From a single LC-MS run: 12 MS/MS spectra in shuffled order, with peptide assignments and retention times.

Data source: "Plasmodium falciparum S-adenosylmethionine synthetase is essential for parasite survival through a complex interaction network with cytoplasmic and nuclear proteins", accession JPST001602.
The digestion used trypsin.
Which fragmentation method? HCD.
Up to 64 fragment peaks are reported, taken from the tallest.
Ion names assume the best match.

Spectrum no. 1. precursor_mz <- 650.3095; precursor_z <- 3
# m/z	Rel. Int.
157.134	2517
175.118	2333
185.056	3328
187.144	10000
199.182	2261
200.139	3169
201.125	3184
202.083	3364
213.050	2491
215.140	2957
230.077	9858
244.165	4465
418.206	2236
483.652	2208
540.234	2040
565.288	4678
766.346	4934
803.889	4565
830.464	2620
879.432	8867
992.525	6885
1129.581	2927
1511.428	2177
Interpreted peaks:
b2 230.077
y7 879.432
y8 992.525
y6 766.346
y9^2 565.288
y13^2 803.889
a2 202.083
LS internal 201.125
y9 1129.581
b2-NH3 213.050
y1 175.118
y3 418.206
Rank 1: DNLSNFEHIINSFQDR
Posterior probability: 99%
tR = 38.6 min

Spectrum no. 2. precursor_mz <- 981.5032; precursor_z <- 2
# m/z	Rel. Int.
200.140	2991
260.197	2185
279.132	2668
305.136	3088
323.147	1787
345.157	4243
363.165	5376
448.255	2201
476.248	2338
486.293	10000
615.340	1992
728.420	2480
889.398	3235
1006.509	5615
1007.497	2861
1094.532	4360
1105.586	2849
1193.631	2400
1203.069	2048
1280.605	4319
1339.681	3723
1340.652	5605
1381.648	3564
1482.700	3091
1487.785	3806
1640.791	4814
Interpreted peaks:
y4 486.293
y8 1006.509
b3 363.165
b3-H2O 345.157
y11 1339.681
y9 1105.586
y6 728.420
b4 476.248
a4 448.255
y2 260.197
y5 615.340
Rank 1: FTNLFFSVYDIEPELK
Posterior probability: 99%
Looks chimeric with: NAHSATTWSGQYVGGAEAR (2+, m/z 981.96): b3 323.147, y10 1007.497, y12 1280.605, y13 1381.648, y14 1482.700
tR = 45.5 min

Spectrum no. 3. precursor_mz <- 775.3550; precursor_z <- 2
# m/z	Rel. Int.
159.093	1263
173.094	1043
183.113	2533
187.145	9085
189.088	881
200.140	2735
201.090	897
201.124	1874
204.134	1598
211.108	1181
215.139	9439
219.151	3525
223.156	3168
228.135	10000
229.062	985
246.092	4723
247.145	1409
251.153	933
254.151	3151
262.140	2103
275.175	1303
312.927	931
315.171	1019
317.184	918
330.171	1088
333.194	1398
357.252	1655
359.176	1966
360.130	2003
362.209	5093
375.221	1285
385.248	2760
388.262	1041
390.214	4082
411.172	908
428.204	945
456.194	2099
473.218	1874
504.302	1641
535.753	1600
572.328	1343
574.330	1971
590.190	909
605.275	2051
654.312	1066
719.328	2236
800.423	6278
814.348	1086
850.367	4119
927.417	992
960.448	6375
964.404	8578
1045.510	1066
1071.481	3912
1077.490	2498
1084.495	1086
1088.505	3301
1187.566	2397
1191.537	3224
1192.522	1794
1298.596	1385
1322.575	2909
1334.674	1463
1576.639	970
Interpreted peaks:
b2 228.135
y8 964.404
y7 850.367
y10 1191.537
y11 1322.575
a2 200.140
y9 1077.490
y6 719.328
y2 262.140
b4-NH3 456.194
y5 605.275
b3 359.176
b4 473.218
y3 375.221
b2-NH3 211.108
b8-H2O 927.417
Rank 1: INMNINMNDDIDK
Posterior probability: 99%
tR = 28.0 min

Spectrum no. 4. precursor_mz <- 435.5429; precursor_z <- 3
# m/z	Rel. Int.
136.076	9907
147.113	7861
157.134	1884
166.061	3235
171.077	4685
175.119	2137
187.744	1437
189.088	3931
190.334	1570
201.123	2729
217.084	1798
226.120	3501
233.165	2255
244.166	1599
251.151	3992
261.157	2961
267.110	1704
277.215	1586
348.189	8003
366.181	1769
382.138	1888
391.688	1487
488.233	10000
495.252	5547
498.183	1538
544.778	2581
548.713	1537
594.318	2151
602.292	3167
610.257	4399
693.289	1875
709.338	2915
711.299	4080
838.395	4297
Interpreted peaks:
y8^2 488.233
y3 348.189
y1 147.113
y4 495.252
y7 838.395
b6 711.299
IH internal 251.151
a2 189.088
y10^2 602.292
y2 261.157
y6 709.338
y9^2 544.778
y5 594.318
HED internal 382.138
b6-H2O 693.289
b2 217.084
DIH internal 366.181
HE internal 267.110
Rank 1: TDIHEDVFSNK
Posterior probability: 99%
tR = 20.7 min

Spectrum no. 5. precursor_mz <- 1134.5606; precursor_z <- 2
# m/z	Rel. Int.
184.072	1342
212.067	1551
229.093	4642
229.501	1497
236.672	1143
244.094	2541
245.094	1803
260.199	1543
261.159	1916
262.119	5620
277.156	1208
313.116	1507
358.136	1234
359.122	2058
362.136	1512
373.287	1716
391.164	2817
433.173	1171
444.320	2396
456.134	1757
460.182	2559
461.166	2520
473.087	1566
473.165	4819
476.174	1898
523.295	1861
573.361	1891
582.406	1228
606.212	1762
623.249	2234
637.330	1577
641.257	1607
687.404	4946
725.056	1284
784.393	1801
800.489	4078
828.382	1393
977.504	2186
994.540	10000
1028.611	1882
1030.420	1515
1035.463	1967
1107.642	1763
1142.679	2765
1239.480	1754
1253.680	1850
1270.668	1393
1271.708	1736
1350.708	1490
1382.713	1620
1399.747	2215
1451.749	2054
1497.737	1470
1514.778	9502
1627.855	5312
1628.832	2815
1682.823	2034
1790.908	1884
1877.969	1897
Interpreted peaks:
y13 1514.778
b2 262.119
y14 1627.855
y6 687.404
y7 800.489
b3 391.164
b4-H2O 460.182
NE internal 244.094
b4-NH3 461.166
y4 444.320
b5-H2O 623.249
y12 1399.747
y16 1877.969
y5 573.361
y15 1790.908
y9 1028.611
y11-NH3 1253.680
b2-NH3 245.094
y3 373.287
y12-NH3 1382.713
b5 641.257
y2 260.199
y13-NH3 1497.737
QND internal 358.136
YL internal 277.156
Rank 1: FNESYLDEQNDIINEALIK
Posterior probability: 99%
tR = 37.0 min

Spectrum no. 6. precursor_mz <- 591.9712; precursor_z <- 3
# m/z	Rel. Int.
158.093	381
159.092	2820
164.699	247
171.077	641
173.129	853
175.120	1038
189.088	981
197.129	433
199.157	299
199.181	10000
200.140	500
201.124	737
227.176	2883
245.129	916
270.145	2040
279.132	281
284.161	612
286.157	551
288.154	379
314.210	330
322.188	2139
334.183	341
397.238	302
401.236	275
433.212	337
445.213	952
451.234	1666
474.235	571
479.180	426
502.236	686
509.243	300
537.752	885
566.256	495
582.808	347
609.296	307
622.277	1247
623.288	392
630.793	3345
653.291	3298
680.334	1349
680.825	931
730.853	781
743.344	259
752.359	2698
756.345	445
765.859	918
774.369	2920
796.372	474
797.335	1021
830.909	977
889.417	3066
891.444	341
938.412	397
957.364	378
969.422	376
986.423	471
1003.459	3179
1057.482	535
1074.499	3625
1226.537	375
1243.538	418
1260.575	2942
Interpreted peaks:
a2 199.181
y9 1074.499
y10^2 630.793
y5 653.291
y8 1003.459
y7 889.417
y10 1260.575
y13^2 774.369
b2 227.176
Imm-W 159.092
y6 752.359
y2 322.188
STV-H2O internal 270.145
y3 451.234
y11^2 680.334
y10-NH3^2 622.277
y1 175.120
ST internal 189.088
y14^2 830.909
y7^2 445.213
y13-NH3^2 765.859
y9^2 537.752
LS-CO internal 173.129
y12^2 730.853
LS internal 201.124
y8^2 502.236
ST-H2O internal 171.077
STVW internal 474.235
VW internal 286.157
y9-NH3 1057.482
y4 566.256
SDEF internal 479.180
y1-NH3 158.093
STV internal 288.154
b3 314.210
Rank 1: ILSTVWANHVSDEFR
Posterior probability: 99%
tR = 31.3 min

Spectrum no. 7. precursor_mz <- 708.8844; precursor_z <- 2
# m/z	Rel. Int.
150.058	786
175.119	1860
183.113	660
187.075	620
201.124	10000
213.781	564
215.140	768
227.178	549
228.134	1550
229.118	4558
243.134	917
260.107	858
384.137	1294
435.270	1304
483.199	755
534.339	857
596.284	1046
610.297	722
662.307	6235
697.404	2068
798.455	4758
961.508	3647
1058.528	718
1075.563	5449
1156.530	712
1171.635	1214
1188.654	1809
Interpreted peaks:
a2 201.124
y8 1075.563
y6 798.455
b2 229.118
y7 961.508
y5 697.404
y1 175.119
y9 1188.654
LN internal 228.134
y3 435.270
y9-NH3 1171.635
y4 534.339
y8-NH3 1058.528
Rank 1: DILNYTYVFIR
Posterior probability: 99%
tR = 41.4 min

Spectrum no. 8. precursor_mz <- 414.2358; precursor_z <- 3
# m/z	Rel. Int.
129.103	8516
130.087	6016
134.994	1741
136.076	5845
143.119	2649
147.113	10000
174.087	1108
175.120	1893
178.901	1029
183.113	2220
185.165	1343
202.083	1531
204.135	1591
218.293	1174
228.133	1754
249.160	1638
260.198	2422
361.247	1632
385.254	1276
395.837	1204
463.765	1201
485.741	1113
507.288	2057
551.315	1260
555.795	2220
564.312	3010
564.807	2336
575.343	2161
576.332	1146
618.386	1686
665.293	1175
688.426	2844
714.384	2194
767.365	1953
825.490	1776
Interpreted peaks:
y1 147.113
y1-H2O 129.103
y1-NH3 130.087
y10^2 564.312
y6 688.426
y2 260.198
y10-NH3^2 555.795
y5 575.343
y9^2 507.288
y7 825.490
b2 228.133
y3 361.247
NS internal 202.083
y8^2 463.765
NS-CO internal 174.087
Rank 1: LNSTHLVDTIK
Posterior probability: 99%
tR = 22.5 min

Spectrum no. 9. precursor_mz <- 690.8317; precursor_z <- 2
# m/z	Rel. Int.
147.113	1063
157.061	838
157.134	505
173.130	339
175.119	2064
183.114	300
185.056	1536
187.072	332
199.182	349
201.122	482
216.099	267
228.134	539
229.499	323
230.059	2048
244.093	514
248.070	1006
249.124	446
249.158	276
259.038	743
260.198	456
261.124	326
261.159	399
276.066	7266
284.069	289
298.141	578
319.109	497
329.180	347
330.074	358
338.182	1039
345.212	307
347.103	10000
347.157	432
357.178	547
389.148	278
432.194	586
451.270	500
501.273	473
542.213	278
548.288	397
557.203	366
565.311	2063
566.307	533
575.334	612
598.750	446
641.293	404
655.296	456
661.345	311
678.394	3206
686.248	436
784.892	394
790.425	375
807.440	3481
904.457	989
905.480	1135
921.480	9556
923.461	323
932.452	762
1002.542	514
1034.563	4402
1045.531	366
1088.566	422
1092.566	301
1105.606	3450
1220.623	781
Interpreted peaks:
b3 347.103
y7 921.480
b2 276.066
y8 1034.563
y6 807.440
y9 1105.606
y5 678.394
y1 175.119
y4 565.311
y2 338.182
a2 248.070
y7-NH3 904.457
y10 1220.623
LNE internal 357.178
LN internal 228.134
NE internal 244.093
y3 451.270
a3 319.109
b6-NH3 686.248
y9-NH3 1088.566
y4-NH3 548.288
b5-NH3 557.203
DA internal 187.072
NE-CO internal 216.099
Rank 1: C[+57.0215]DALNELNLYR
Posterior probability: 99%
tR = 30.8 min

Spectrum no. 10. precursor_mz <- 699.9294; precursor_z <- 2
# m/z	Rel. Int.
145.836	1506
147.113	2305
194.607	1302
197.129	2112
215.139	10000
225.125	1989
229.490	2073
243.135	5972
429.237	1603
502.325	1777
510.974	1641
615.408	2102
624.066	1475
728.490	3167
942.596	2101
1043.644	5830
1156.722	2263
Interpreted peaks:
a2 215.139
b2 243.135
y9 1043.644
y6 728.490
y1 147.113
y10 1156.722
y5 615.408
y8 942.596
b2-H2O 225.125
y4 502.325
ITDV internal 429.237
Rank 1: ELITDVIILELK
Posterior probability: 99%
tR = 45.4 min

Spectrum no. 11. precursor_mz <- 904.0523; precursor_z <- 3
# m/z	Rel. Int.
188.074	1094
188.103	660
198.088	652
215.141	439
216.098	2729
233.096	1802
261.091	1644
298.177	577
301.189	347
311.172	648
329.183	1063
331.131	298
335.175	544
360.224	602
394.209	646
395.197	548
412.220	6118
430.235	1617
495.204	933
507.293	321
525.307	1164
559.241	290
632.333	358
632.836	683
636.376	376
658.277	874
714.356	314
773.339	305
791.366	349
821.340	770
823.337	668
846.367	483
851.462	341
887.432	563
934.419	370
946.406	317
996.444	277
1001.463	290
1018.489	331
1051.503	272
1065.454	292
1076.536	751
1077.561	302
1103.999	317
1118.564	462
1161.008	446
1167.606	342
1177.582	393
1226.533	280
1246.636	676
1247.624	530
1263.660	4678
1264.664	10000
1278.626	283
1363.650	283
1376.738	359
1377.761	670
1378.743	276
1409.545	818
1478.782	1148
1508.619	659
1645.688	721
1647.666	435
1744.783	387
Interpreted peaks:
a2 233.096
b2 261.091
y4 495.204
y5 658.277
y11 1409.545
y6 821.340
b14 1645.688
b14^2 823.337
y12 1508.619
y3 335.175
y19^2 1161.008
y14 1744.783
y7 934.419
y15^2 946.406
b9 1065.454
Rank 1: MEEDTNVFVHVDNDMLYYC[+57.0215]GMK
Posterior probability: 99%
Looks chimeric with: NTLTIPSIDNTYINVK (2+, m/z 903.49): b2 216.098, b3 329.183, y3 360.224, y5 636.376, y7 851.462, y11 1263.660, y12 1376.738
tR = 35.3 min

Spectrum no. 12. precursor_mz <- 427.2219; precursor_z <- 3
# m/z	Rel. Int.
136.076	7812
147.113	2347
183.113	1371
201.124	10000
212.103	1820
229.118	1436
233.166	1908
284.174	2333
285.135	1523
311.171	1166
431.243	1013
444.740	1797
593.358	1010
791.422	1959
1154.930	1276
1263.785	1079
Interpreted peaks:
a2 201.124
Imm-Y 136.076
y1 147.113
y2 284.174
y6 791.422
PN internal 212.103
y7^2 444.740
FH internal 285.135
b2 229.118
PNV internal 311.171
y3 431.243
Rank 1: DLYPNVFFHK
Posterior probability: 99%
tR = 33.0 min